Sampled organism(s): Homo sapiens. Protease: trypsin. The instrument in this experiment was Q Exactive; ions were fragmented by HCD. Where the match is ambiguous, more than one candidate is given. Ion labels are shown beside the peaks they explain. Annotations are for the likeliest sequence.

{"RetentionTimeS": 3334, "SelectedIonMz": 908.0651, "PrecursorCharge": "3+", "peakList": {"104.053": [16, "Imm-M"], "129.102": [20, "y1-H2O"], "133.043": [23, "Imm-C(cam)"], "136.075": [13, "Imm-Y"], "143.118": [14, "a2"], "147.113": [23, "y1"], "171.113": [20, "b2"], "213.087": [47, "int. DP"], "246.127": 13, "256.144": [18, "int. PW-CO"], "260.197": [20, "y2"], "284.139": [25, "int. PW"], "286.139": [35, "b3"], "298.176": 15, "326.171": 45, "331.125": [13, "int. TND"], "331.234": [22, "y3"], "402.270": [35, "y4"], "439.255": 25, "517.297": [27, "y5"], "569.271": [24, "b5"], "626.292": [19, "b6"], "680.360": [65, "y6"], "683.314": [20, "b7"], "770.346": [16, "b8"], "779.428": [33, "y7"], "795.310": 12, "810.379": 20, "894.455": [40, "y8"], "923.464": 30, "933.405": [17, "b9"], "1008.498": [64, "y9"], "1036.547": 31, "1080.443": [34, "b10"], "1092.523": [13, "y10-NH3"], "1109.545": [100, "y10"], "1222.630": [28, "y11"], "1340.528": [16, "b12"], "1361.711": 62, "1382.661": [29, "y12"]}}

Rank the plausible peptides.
{"VADPWGGSYM[Oxidation]MEC[Carbamidomethyl]LTNDVYDAALK": "85%", "VADPWGGSYMM[Oxidation]EC[Carbamidomethyl]LTNDVYDAALK": "10%"}
Positional isomers that this scan does not fully resolve.

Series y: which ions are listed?
y1, y2, y3, y4, y5, y6, y7, y8, y9, y10, y11 and y12.

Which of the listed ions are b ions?
b2, b3, b5, b6, b7, b8, b9, b10 and b12.

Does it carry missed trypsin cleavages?
There are none.